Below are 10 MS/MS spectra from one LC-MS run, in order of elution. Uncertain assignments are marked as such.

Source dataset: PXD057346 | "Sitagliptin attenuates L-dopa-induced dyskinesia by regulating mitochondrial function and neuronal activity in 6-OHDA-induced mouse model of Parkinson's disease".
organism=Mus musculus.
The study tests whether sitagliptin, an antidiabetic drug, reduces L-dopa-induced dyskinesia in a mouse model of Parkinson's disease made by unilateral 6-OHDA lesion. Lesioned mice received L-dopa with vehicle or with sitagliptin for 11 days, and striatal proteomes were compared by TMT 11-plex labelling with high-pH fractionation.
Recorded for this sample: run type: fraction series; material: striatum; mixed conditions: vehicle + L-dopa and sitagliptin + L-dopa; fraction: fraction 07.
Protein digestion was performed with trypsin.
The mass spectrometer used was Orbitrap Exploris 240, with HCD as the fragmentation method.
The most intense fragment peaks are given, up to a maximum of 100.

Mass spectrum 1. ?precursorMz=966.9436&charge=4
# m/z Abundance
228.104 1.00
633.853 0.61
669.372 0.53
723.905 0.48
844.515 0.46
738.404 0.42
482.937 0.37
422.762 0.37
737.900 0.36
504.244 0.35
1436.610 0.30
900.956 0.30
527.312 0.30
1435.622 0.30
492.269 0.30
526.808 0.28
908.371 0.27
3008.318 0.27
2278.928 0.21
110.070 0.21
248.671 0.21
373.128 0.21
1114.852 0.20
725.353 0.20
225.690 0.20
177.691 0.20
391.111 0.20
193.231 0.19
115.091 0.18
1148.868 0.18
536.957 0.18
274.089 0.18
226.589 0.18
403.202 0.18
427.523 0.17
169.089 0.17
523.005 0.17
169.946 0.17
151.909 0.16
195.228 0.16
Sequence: (tmt)-K(tmt)AADAHVDAHYYEQN(deam)EQPTGTC(cam)AAC(cam)ITGGNR (about even, 55%); else (tmt)-K(tmt)AADAHVDAHYYEQNEQ(deam)PTGTC(cam)AAC(cam)ITGGNR (less likely, 15%); else (tmt)-K(tmt)AADAHVDAHYYEQ(deam)NEQPTGTC(cam)AAC(cam)ITGGNR (less likely, 10%); else (tmt)-K(tmt)AADAHVDAHYYEQNEQPTGTC(cam)AAC(cam)ITGGNR picked at isotope +1 (less likely, 10%)
A deamidated peptide is hard to tell from a heavier isotope of the unmodified one.
Fragment ions for the first candidate: {"imm. H": 110.070, "internal EQN(deam)": 373.128, "y4+": 403.202, "b4++": 422.762, "b10+++": 492.269, "y5+": 504.244, "b6++": 526.808, "b6++ isotope": 527.312, "b8++": 633.853, "b9++": 669.372, "b10++": 737.900, "b10++ isotope": 738.404, "b4+": 844.515, "b12++": 900.956, "y14+": 1435.622}

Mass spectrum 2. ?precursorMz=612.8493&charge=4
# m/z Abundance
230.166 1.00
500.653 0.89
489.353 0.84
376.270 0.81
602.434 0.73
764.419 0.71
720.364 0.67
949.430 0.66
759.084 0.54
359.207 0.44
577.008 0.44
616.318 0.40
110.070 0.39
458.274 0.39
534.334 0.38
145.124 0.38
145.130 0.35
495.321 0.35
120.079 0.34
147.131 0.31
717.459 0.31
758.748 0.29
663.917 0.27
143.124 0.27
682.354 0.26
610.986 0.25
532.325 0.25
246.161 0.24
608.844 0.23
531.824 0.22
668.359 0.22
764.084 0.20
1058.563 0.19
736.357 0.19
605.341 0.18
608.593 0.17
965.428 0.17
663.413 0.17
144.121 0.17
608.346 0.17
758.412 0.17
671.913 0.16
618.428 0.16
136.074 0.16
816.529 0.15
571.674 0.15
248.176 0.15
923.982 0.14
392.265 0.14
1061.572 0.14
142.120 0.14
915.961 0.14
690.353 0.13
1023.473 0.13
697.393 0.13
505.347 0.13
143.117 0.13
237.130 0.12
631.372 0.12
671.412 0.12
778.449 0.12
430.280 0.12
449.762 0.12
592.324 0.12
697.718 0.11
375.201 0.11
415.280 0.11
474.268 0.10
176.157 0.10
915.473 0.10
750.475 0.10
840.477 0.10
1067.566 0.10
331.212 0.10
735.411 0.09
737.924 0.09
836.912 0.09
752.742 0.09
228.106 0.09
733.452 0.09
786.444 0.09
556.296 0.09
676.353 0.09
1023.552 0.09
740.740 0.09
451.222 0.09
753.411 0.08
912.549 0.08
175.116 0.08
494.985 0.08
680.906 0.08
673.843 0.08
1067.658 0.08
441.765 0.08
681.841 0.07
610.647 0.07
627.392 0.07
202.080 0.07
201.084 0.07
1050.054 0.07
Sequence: (tmt)-EVFDNDGK(tmt)P(ox)RVDILK(tmt) (more likely than not, 70%)
Fragment ions: {"imm. F": 120.079, "intact tag": 230.166, "a1+": 331.212, "b1+": 359.207, "y1+": 376.270, "internal GK(tmt)": 415.280, "a2+": 430.280, "b2+": 458.274, "y2+": 489.353, "y9+++": 500.653, "y7-H2O++": 534.334, "y11+++": 577.008, "y3+": 602.434, "b3+": 605.341, "p-H2O++++": 608.346, "p-NH3++++": 608.593, "p-NH3++++ isotope": 608.844, "b12+++": 616.318, "b8-NH3++": 673.843, "b8++": 682.354, "y14+++": 697.393, "y4+": 717.459, "b4+": 720.364, "y9++": 750.475, "y5+": 816.529, "b12++": 923.982, "b6+": 949.430, "y7-H2O+": 1067.658}

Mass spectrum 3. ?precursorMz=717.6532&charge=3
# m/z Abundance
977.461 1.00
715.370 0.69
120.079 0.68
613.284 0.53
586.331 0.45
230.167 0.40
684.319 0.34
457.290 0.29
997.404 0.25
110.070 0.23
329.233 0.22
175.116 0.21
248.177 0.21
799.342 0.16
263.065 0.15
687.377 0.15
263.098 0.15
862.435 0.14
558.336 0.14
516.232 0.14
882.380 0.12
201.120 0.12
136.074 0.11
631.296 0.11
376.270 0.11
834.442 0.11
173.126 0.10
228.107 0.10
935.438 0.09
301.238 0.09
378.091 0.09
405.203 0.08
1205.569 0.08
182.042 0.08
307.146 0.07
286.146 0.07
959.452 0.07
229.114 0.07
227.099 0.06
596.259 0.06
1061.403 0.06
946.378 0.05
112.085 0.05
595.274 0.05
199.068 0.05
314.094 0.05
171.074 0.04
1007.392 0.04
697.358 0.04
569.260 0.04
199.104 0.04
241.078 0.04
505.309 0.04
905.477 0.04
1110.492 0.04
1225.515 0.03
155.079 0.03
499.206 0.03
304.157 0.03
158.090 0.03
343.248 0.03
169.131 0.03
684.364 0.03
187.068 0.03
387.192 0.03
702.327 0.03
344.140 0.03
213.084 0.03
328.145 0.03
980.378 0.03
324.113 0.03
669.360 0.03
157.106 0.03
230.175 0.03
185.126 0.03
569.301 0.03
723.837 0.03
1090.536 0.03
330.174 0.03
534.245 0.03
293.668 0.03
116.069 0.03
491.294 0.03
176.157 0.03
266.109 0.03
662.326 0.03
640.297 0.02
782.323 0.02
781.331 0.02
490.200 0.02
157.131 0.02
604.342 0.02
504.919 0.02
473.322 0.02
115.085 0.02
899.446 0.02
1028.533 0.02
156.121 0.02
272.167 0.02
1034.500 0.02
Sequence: no confident match

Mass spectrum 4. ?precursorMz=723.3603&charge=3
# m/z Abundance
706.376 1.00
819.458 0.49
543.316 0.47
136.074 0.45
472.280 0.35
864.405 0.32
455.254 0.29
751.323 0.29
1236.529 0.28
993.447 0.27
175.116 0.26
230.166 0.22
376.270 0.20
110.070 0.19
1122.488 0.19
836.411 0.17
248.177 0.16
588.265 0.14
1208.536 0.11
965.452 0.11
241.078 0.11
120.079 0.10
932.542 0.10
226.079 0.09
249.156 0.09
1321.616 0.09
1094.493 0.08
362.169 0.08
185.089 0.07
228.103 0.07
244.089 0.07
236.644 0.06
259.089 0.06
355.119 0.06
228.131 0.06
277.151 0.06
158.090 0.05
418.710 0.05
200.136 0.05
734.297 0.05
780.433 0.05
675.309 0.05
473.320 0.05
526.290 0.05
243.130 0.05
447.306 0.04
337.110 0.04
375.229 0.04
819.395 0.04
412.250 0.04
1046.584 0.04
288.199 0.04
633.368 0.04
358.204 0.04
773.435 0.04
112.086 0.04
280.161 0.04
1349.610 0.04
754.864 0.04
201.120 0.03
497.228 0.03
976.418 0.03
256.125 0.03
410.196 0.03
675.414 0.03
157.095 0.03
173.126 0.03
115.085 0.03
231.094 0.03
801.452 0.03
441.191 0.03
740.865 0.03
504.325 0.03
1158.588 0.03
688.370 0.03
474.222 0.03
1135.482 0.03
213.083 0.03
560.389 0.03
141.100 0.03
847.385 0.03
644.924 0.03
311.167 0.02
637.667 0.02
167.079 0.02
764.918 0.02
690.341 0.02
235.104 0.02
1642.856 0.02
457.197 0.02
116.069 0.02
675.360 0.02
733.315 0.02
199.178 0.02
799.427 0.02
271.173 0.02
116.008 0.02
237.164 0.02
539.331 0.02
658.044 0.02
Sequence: TSRENYLEENLLYAPSLR (almost certain, 99%)
Fragment ions: {"imm. R-NH3": 112.086, "imm. Y": 136.074, "internal PS-CO": 157.095, "y1-NH3+": 158.090, "internal PS-H2O": 167.079, "internal SL-CO": 173.126, "y1+": 175.116, "internal PS": 185.089, "internal SL": 201.120, "internal EN-H2O": 226.079, "y4-NH3++": 228.131, "internal EE-CO": 231.094, "internal YA": 235.104, "y4++": 236.644, "internal EE-H2O": 241.078, "internal LE": 243.130, "internal EN": 244.089, "internal YL-CO": 249.156, "internal APS": 256.125, "internal EE": 259.089, "y2-NH3+": 271.173, "internal YL": 277.151, "y2+": 288.199, "y3-NH3+": 358.204, "y3+": 375.229, "y4-NH3+": 455.254, "b4-NH3+": 457.197, "y4+": 472.280, "b4+": 474.222, "b8++": 497.228, "y5-NH3+": 526.290, "y5+": 543.316, "b5+": 588.265, "b11++": 675.309, "y6-H2O+": 688.370, "y6+": 706.376, "b6-H2O+": 733.315, "b6-NH3+": 734.297, "b6+": 751.323, "y7-H2O+": 801.452, "y7+": 819.458, "a7+": 836.411, "b7-NH3+": 847.385, "b7+": 864.405, "y8+": 932.542, "a8+": 965.452, "b8-NH3+": 976.418, "b8+": 993.447, "y9+": 1046.584, "a9+": 1094.493, "b9+": 1122.488, "y10-NH3+": 1158.588, "a10+": 1208.536, "b10+": 1236.529, "a11+": 1321.616, "b11+": 1349.610}

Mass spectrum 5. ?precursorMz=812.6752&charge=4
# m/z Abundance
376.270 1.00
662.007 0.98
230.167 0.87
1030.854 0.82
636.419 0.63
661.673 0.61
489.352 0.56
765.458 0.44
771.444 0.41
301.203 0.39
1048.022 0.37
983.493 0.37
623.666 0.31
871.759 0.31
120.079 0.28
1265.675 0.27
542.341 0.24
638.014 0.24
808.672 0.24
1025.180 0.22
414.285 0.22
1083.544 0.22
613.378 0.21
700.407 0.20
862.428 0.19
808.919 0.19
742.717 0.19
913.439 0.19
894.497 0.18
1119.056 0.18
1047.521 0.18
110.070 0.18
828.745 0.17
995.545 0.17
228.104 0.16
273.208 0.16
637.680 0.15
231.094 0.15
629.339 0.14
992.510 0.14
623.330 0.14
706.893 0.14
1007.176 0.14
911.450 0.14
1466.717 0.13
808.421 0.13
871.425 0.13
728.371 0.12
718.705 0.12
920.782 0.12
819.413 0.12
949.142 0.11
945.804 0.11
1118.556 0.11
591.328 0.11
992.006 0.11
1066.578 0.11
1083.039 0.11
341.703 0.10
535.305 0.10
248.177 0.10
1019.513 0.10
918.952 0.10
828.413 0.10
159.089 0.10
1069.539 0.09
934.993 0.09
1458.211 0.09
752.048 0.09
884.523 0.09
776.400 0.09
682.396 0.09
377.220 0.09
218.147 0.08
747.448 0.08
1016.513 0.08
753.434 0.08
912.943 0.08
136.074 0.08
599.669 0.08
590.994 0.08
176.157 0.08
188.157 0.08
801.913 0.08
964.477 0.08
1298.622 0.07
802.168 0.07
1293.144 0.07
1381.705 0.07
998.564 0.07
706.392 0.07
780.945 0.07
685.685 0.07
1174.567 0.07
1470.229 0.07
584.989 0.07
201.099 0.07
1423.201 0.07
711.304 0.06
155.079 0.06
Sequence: (tmt)-ALQASALNAWRGQRDN(deam)AGAATEEFIK(tmt) (less likely, 35%); else (tmt)-ALQASALNAWRGQR(cit)DNAGAATEEFIK(tmt) (less likely, 30%); else (tmt)-ALQASALNAWRGQ(deam)RDNAGAATEEFIK(tmt) (less likely, 25%)
The peaks do not settle the modification site.
Fragment ions for the first candidate: {"imm. F": 120.079, "imm. W": 159.089, "intact tag": 230.167, "internal TE": 231.094, "a1+": 273.208, "b1+": 301.203, "y1+": 376.270, "b2+": 414.285, "y2+": 489.352, "b3+": 542.341, "b14+++": 584.989, "b4+": 613.378, "b15+++": 623.330, "y3+": 636.419, "b16+++": 661.673, "b16+++ isotope": 662.007, "b5-H2O+": 682.396, "b5+": 700.407, "b11++": 706.392, "y4-H2O+": 747.448, "b6-H2O+": 753.434, "y4+": 765.458, "b6+": 771.444, "p-NH3++++": 808.421, "p-NH3++++ isotope": 808.672, "p-NH3++++ 2nd isotope": 808.919, "b22+++": 828.413, "b22+++ isotope": 828.745, "b23+++": 871.425, "b23+++ isotope": 871.759, "b7+": 884.523, "y5+": 894.497, "y15++": 918.952, "b16-NH3++": 983.493, "b16++": 992.006, "b16++ isotope": 992.510, "y6+": 995.545, "b8+": 998.564, "b18-NH3++": 1047.521, "b18-NH3++ isotope": 1048.022, "y7+": 1066.578, "b19-NH3++": 1083.039, "b19-NH3++ isotope": 1083.544, "b20-NH3++": 1118.556, "b20-NH3++ isotope": 1119.056, "y10+": 1265.675}

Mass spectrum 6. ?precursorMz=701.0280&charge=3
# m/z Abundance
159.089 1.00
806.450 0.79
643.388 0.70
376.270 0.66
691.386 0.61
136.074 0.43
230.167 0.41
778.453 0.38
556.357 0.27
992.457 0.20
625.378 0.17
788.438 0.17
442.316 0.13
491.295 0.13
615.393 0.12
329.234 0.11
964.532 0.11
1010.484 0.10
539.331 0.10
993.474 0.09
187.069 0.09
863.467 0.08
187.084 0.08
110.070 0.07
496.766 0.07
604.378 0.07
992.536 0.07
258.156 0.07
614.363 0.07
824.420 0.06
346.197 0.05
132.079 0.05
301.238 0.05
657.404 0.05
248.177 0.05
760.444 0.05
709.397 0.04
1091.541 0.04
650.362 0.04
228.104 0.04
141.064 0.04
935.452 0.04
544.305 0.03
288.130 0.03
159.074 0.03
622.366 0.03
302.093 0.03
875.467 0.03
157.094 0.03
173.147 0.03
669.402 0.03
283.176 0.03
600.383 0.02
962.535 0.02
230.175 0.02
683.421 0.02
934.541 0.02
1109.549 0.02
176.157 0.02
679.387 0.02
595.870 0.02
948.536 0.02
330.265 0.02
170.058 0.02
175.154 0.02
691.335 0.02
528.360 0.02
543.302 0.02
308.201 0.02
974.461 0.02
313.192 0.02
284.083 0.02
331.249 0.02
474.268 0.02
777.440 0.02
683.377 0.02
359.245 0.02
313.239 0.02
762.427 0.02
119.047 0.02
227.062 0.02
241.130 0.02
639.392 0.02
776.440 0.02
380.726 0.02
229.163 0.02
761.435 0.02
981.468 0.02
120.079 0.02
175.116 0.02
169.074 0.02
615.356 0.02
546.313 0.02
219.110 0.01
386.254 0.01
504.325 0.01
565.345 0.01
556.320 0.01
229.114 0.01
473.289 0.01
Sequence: (tmt)-VLNSYWVGEDST(-h2o)YK(tmt) (more likely than not, 65%); else (tmt)-VLNSYWVGEDS(-h2o)TYK(tmt) (less likely, 25%)
The peaks do not settle the modification site.
Fragment ions for the first candidate: {"imm. Y": 136.074, "internal VG": 157.094, "internal GE-CO": 159.074, "imm. W": 159.089, "internal GE": 187.069, "intact tag": 230.167, "internal GED-H2O": 284.083, "a1+": 301.238, "internal GED": 302.093, "b1+": 329.234, "y4-H2O++": 346.197, "y1-NH3+": 359.245, "y1+": 376.270, "b2+": 442.316, "a3+": 528.360, "y2+": 539.331, "b3+": 556.357, "a4+": 615.393, "y3+": 622.366, "b4-H2O+": 625.378, "b4+": 643.388, "y4-H2O+": 691.386, "y4+": 709.397, "a5+": 778.453, "b5-H2O+": 788.438, "b5+": 806.450, "y5+": 824.420, "y6-H2O+": 935.452, "y7+": 1010.484, "y8-H2O+": 1091.541, "y8+": 1109.549}

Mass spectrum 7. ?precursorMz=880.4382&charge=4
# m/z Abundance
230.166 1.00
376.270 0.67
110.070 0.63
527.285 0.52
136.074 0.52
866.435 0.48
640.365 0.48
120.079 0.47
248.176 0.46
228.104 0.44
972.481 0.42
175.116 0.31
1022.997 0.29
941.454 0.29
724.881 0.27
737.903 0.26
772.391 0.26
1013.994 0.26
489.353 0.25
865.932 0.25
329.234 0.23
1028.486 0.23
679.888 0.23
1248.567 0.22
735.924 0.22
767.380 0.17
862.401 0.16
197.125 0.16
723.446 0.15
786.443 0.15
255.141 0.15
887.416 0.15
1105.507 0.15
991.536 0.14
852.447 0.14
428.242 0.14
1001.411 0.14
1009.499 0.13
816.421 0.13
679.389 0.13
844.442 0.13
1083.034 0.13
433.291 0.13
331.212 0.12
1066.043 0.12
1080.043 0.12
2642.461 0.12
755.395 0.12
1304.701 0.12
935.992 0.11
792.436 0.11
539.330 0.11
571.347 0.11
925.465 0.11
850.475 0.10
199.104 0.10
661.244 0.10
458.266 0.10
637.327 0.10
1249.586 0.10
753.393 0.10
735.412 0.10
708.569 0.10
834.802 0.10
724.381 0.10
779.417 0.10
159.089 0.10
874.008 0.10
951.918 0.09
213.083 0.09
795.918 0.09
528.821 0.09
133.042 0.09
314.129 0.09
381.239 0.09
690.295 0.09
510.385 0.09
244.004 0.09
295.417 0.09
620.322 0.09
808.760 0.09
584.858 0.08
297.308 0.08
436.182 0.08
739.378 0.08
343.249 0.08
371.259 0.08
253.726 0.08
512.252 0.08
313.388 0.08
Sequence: (tmt)-VQAEN(deam)DFGK(tmt)GPEPDTIIGYSGEDLPSAPR (about even, 60%); else (tmt)-VQ(deam)AENDFGK(tmt)GPEPDTIIGYSGEDLPSAPR (less likely, 35%)
The peaks do not settle the modification site.
Fragment ions for the first candidate: {"imm. F": 120.079, "imm. Y": 136.074, "y1+": 175.116, "intact tag": 230.166, "y2-NH3+": 255.141, "internal PDT": 314.129, "b1+": 329.234, "y5+": 527.285, "y6+": 640.365, "b9++": 724.881, "b10++": 753.393, "y7+": 755.395, "b5+": 772.391, "b12++": 866.435, "b6+": 887.416, "y9+": 941.454, "b14++": 972.481, "b15-H2O++": 1013.994, "b15++": 1022.997, "y10+": 1028.486, "y12+": 1248.567}

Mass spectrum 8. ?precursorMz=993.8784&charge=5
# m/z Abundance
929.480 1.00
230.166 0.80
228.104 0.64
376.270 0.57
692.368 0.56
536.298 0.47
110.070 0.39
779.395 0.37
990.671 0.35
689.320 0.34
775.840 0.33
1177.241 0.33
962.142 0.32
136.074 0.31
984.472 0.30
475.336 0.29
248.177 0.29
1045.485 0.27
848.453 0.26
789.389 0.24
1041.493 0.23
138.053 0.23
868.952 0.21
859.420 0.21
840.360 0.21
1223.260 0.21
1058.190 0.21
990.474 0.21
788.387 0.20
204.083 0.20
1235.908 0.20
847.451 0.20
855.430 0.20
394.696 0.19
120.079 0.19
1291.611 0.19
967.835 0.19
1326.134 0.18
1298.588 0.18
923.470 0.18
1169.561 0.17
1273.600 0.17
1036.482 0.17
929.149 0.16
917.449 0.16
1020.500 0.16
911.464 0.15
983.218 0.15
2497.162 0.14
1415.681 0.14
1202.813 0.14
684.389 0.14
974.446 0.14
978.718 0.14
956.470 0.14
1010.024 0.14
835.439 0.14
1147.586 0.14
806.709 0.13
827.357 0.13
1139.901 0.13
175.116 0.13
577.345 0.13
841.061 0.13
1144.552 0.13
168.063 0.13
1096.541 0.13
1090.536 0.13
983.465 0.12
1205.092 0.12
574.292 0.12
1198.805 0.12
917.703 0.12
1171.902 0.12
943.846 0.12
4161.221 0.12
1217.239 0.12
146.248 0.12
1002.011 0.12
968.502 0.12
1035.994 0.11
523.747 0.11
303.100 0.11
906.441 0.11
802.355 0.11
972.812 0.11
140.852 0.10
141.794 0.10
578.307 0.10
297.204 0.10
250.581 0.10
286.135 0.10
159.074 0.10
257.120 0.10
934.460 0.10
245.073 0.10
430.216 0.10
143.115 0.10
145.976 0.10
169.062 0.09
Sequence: (tmt)-ALYDYEGQEHDELSFK(tmt)AGDELTK(tmt)IEDEDEQGWC(cam)K(tmt) picked at isotope +1 (highly likely, 90%)
Fragment ions: {"imm. H": 110.070, "imm. F": 120.079, "imm. Y": 136.074, "intact tag": 230.166, "y1+": 376.270, "y2+": 536.298, "b3+": 577.345, "b4+": 692.368, "b11++": 775.840, "y4+": 779.395, "b12++": 840.360, "b5+": 855.430, "b6+": 984.472, "y6+": 1036.482, "b7+": 1041.493, "y21+++": 1058.190, "y14-NH3++": 1096.541, "b24+++": 1147.586, "y24+++": 1177.241, "b9+": 1298.588}

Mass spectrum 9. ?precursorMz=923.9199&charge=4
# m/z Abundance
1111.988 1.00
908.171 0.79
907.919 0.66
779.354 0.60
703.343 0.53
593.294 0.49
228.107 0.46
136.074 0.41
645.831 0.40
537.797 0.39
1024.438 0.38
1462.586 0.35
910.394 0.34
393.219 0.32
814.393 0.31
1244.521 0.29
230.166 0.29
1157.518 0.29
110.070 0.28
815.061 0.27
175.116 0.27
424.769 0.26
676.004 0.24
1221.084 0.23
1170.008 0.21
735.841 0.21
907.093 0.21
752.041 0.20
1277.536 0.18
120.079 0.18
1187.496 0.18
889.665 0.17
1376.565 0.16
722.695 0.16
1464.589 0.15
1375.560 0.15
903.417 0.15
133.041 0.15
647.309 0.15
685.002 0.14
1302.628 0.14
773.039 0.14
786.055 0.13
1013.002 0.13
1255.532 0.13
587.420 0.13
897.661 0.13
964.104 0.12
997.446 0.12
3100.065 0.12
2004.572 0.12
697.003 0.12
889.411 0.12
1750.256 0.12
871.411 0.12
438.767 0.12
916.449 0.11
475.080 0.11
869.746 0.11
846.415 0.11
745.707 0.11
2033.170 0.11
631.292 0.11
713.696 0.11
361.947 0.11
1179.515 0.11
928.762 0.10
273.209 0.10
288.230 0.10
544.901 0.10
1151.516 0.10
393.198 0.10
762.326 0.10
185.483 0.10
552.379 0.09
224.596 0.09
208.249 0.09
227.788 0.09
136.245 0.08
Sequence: (tmt)-K(tmt)TGMM(ox)DTDDFRAC(cam)LISMGYNMGEAEFAR picked at isotope +1 (more likely than not, 80%); else (tmt)-K(tmt)TGM(ox)MDTDDFRAC(cam)LISMGYNMGEAEFAR picked at isotope +1 (less likely, 5%)
The peaks do not settle the modification site.
Fragment ions for the first candidate: {"imm. F": 120.079, "imm. C(cam)": 133.041, "imm. Y": 136.074, "y1+": 175.116, "intact tag": 230.166, "y3+": 393.219, "b4++": 438.767, "b1+": 587.420, "y5+": 593.294, "y7-NH3+": 762.326, "b16+++": 773.039, "y7+": 779.354, "y8+": 910.394, "y9+": 1024.438, "y19++": 1111.988, "y10+": 1187.496, "y11+": 1244.521, "y22++": 1277.536, "y12+": 1375.560, "y12+ isotope": 1376.565, "y13+": 1462.586, "b27-H2O++": 1750.256}

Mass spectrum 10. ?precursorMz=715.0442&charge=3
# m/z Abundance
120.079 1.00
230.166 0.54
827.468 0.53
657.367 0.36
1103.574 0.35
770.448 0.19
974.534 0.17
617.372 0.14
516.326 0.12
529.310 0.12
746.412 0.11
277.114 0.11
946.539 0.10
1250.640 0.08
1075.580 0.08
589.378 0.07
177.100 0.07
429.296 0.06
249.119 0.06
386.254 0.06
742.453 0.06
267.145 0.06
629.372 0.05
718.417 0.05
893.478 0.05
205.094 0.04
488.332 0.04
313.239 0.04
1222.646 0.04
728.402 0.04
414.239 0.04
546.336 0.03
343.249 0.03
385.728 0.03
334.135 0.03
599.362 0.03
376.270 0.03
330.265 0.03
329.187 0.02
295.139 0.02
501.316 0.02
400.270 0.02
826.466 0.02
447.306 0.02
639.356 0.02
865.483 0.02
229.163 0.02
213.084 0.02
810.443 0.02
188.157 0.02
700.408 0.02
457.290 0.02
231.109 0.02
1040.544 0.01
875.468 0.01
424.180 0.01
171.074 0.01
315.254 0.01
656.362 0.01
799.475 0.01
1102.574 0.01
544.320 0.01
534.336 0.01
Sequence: (tmt)-LGEQLGFEFFETS(-h2o)AK(tmt) (about even, 55%); else (tmt)-LGEQLGFEFFET(-h2o)SAK(tmt) (less likely, 30%)
The peaks do not settle the modification site.
Fragment ions for the first candidate: {"imm. F": 120.079, "internal TS(-h2o)": 171.074, "internal GF-CO": 177.100, "internal GF": 205.094, "intact tag": 230.166, "internal FE-CO": 249.119, "internal FF-CO": 267.145, "internal FE": 277.114, "internal FF": 295.139, "a1+": 315.254, "internal GFE": 334.135, "b1+": 343.249, "y1+": 376.270, "b2+": 400.270, "internal FEF": 424.180, "y2-H2O+": 429.296, "y2+": 447.306, "a3+": 501.316, "y3+": 516.326, "b3+": 529.310, "y4-H2O+": 599.362, "y4+": 617.372, "a4+": 629.372, "b4-H2O+": 639.356, "b4+": 657.367, "y5-H2O+": 728.402, "a5+": 742.453, "y5+": 746.412, "b5+": 770.448, "a6+": 799.475, "b6-NH3+": 810.443, "b6+": 827.468, "y6-H2O+": 875.468, "y6+": 893.478, "a7+": 946.539, "b7+": 974.534, "y7+": 1040.544, "a8+": 1075.580, "b8+": 1103.574, "a9+": 1222.646, "b9+": 1250.640}